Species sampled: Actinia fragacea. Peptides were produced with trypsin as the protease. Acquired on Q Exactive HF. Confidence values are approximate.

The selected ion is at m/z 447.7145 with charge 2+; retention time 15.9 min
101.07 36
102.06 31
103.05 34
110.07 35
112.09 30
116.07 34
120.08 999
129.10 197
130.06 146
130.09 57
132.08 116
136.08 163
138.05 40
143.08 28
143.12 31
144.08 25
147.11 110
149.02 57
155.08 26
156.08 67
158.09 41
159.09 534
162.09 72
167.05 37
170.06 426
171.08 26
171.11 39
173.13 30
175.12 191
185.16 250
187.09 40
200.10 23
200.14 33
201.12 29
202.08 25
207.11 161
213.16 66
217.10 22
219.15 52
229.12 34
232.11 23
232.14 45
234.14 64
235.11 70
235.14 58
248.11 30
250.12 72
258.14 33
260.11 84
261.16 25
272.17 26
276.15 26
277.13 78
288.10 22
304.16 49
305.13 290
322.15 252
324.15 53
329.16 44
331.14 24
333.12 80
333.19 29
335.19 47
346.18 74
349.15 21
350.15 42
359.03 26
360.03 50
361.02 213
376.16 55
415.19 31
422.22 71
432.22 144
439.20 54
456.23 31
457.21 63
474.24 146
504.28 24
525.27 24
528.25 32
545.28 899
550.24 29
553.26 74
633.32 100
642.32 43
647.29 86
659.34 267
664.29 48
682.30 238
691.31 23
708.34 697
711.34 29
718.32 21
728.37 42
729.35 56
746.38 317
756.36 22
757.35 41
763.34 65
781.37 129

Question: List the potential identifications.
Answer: WYAQNGR
P(correct): 0.99

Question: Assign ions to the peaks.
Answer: Imm-Q at 101.07; Imm-R-NH3 at 112.09; Imm-Y at 136.08; y1-NH3 at 158.09; Imm-W at 159.09; y1 at 175.12; y2 at 232.14; a2 at 322.15; y3-NH3 at 329.16; y3 at 346.18; b2 at 350.15; precursor-NH3++ at 439.20; y4-H2O at 456.23; y4-NH3 at 457.21; y4 at 474.24; y5-NH3 at 528.25; y5 at 545.28; y6-NH3 at 691.31; y6 at 708.34
Probably co-isolated: IVEMSTSK, charge 2, m/z 447.73; its peaks: y1 at 147.11; b2 at 213.16; y2 at 234.14; y3 at 335.19; y4 at 422.22; y5 at 553.26; y6 at 682.30; y7 at 781.37